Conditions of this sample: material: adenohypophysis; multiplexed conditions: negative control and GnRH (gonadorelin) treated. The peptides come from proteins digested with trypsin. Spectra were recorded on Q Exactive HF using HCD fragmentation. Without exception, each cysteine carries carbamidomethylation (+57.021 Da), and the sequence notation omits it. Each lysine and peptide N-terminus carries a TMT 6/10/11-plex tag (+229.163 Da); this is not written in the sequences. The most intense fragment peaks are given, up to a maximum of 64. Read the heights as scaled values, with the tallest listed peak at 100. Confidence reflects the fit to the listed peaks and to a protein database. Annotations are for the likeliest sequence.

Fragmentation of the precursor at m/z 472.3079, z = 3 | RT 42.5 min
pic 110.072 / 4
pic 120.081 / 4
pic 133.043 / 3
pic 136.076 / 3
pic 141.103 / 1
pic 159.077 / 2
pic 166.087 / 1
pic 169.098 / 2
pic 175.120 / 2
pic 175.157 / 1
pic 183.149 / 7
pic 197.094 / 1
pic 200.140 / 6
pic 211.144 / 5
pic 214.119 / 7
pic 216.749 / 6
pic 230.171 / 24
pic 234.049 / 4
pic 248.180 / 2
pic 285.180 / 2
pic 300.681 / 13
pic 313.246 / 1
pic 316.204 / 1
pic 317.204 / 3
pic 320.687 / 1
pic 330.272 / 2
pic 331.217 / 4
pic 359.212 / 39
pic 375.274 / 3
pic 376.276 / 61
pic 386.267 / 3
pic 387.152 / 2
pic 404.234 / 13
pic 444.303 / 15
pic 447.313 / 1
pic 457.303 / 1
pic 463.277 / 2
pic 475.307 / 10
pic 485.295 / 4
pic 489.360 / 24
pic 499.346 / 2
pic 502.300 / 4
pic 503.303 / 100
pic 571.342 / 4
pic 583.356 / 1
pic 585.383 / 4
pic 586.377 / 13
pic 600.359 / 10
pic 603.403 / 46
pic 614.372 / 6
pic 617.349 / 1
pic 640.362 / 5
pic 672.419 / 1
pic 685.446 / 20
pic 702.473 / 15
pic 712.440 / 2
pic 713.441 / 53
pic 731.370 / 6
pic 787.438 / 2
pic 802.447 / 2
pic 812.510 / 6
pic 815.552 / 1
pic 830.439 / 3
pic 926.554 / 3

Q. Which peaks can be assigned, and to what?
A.
503.303: b3+
376.276: y1+
713.441: b5+
603.403: y3+
230.171: intact tag
489.360: y2+
685.446: y4-NH3+
702.473: y4+
586.377: y3-NH3+
404.234: b2+
475.307: a3+
600.359: b4+
183.149: int(PI-CO)
214.119: int(VN)
812.510: b6+
211.144: int(PI)
485.295: b3-H2O+
926.554: b7+
317.204: b1+
815.552: y5+

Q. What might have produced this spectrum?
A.
- SSVPIVNLK | confident

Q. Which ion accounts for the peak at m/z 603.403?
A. At m/z 603.403 the ion is y3+, which denotes the last 3 residues (NLK), charge 1+.